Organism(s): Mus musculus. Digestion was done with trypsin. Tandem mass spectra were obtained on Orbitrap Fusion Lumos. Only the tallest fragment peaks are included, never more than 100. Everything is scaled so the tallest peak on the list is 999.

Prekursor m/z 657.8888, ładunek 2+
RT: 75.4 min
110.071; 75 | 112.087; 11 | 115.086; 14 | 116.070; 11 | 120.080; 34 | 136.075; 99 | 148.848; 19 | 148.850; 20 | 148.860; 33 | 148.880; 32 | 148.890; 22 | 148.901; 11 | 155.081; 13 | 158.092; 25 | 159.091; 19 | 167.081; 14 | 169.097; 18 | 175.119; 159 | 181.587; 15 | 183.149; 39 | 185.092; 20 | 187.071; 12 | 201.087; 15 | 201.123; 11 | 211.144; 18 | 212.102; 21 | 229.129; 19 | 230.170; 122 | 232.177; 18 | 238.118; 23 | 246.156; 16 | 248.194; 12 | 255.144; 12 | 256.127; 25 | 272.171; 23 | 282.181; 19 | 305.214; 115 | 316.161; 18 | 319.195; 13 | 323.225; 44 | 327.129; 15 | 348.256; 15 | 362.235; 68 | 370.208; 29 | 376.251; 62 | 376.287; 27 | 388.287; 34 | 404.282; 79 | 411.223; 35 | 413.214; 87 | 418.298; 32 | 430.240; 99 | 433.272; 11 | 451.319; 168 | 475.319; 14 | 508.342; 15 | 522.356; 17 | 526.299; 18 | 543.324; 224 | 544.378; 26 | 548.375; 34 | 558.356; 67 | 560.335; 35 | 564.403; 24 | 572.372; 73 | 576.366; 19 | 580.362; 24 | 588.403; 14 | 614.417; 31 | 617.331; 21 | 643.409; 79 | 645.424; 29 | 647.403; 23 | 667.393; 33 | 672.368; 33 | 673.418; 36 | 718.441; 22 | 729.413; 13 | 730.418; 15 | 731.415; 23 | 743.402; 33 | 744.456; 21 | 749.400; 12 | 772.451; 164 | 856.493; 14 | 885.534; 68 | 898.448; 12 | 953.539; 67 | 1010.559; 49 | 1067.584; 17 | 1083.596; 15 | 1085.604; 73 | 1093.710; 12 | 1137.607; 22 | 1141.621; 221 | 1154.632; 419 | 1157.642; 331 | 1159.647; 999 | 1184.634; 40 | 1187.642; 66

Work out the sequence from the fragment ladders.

Neutral mass 1313.763 Da (precursor m/z 657.8888, 2+).

y ions, from the C-terminus, starting at water plus a proton (19.018):
y1 175.119: +156.101 = R
y2 246.156: +71.037 = A
y4 430.240: +184.084 = tentatively P + S, order unknown
y5 543.324: +113.084 = L/I
y6 672.368: +129.044 = E
y7 743.402: +71.034 = A
y8 856.493: +113.091 = L/I
y9 953.539: +97.046 = P
Gap between the last y ion and the whole peptide (MH+): 361.23 = G with the terminal +304.21

b series, read from the N-terminus, beginning at a proton (1.007):
b1 362.235: +361.228 = G with the terminal +304.21
b3 572.372: +210.137 = tentatively L/I + P, order unknown
b4 643.409: +71.037 = A
b5 772.451: +129.042 = E
b6 885.534: +113.083 = L/I

Putting the steps together: (tmtpro)-GPLAEL<gap 184.084>AR. This is not a full sequence. L is written for L/I.

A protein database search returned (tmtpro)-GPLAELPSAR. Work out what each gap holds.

- PS: calculated 184.085, observed 184.084
Whole peptide: calculated 1313.763 Da, measured 1313.763.

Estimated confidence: 0.99
Matched peaks:
ion	m/z
imm R-NH3	112.087
y_1-NH3	158.092
y_1	175.119
y_2-NH3	229.129
internal PSA-H2O	238.118
y_2	246.156
internal PSA	256.127
internal PLA	282.181
whole tag	305.214
y_3-NH3	316.161
b_1	362.235
internal PLAE	411.223
y_4-NH3	413.214
y_4	430.240
y_5-NH3	526.299
y_5	543.324
a_3	544.378
b_3	572.372
b_4	643.409
y_6	672.368
y_7	743.402
a_5	744.456
b_5	772.451
y_8	856.493
b_6	885.534
y_9	953.539